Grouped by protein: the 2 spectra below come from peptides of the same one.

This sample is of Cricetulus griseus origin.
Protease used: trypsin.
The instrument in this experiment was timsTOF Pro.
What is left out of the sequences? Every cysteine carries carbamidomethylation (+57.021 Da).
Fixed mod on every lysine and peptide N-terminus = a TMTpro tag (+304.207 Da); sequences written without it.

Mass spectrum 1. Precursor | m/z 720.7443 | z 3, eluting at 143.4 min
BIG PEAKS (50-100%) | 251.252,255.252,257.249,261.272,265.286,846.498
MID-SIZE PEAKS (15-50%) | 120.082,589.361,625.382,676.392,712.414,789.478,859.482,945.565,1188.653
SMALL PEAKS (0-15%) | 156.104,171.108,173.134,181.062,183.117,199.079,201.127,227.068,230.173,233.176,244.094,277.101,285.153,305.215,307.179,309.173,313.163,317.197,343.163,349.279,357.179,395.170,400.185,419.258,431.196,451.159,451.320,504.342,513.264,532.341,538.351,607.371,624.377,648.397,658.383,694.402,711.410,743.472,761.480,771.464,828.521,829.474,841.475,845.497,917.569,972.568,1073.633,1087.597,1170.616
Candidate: NLGSLGVQDLFSSSK (99%)
Peak annotations:
120.082 → imm. F
244.094 → internal QD
285.153 → internal GVQ
305.215 → whole tag
343.163 → internal VQD
357.179 → internal QDL
400.185 → internal GVQD
419.258 → b1
451.320 → y1
504.342 → a2
532.341 → b2
538.351 → y2
589.361 → b3
607.371 → y3-H2O
625.382 → y3
648.397 → a4
658.383 → b4-H2O
676.392 → b4
694.402 → y4-H2O
712.414 → y4
761.480 → a5
771.464 → b5-H2O
789.478 → b5
829.474 → b6-NH3
841.475 → y5-H2O
846.498 → b6
859.482 → y5
917.569 → a7
945.565 → b7
972.568 → y6
1073.633 → b8
1087.597 → y7
1188.653 → b9

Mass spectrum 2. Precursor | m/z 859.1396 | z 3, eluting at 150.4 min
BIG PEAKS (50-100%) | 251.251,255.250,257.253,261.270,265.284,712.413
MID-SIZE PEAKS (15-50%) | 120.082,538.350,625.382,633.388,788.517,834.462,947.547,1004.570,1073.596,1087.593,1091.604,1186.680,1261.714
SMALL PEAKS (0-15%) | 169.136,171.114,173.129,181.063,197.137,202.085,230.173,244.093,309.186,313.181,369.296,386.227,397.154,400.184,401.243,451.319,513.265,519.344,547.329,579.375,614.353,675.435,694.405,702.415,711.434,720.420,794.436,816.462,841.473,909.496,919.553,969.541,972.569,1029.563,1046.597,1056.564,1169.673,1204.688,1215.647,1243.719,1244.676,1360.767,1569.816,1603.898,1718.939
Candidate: TLNSNLGSLGVQDLFSSSK (99%)
Peak annotations:
120.082 → imm. F
171.114 → internal LG
244.093 → internal QD
400.184 → internal GVQD
451.319 → y1
519.344 → b2
538.350 → y2
625.382 → y3
633.388 → b3
694.405 → y4-H2O
702.415 → b4-H2O
712.413 → y4
720.420 → b4
816.462 → b5-H2O
834.462 → b5
841.473 → y5-H2O
919.553 → a6
947.547 → b6
972.569 → y6
1004.570 → b7
1073.596 → b8-H2O
1087.593 → y7
1091.604 → b8
1186.680 → b9-H2O
1204.688 → b9
1215.647 → y8
1244.676 → b10-NH3
1261.714 → b10
1360.767 → b11

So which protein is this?
Leukocyte elastase inhibitor (Serpinb1, G3GWX6).

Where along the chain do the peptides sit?
TLNSNLGSLGVQDLFSSSK (283-301), NLGSLGVQDLFSSSK (287-301).

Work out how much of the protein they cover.
19 of the 379 residues, or 5%.